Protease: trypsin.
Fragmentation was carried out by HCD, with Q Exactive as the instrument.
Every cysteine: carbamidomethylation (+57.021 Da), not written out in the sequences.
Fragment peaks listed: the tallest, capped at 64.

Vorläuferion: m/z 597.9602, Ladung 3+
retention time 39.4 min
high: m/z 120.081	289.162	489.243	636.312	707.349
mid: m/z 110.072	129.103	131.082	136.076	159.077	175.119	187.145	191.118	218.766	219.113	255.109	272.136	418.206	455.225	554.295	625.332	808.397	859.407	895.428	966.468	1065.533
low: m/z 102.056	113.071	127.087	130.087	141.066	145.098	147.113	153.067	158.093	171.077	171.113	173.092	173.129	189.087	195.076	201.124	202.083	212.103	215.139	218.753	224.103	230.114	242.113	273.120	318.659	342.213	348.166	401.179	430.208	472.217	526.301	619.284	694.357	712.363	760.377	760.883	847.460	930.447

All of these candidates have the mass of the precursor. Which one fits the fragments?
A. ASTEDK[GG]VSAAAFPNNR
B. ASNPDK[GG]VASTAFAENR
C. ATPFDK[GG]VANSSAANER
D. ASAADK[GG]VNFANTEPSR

(B)

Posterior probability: 99%
Ions assigned: 636.31: y5, 489.24: y4, 120.08: imm(F), 707.35: y6, 289.16: y2, 895.43: y8, 418.21: y3, 966.47: y9, 455.23: internal PDK[GG], 159.08: b2, 554.30: internal PDK[GG]V, 175.12: y1, 131.08: a2, 625.33: internal PDK[GG]VA, 808.40: y7, 272.14: y2-NH3, 191.12: internal AF-CO, 1065.53: y10, 255.11: b3-H2O, 219.11: internal AF, 145.10: internal TA-CO, 173.09: internal TA, 202.08: internal SN, 171.08: internal ST-H2O, 273.12: b3, 318.66: y5 2+, 141.07: b2-H2O, 760.88: y13 2+ M+1, 712.36: internal PDK[GG]VAS, 171.11: internal VA, 472.22: y4-NH3, 189.09: internal ST, 102.06: imm(E), 760.38: y13 2+, 212.10: internal NP, 158.09: y1-NH3, 401.18: y3-NH3, 342.21: internal K[GG]V, 619.28: y5-NH3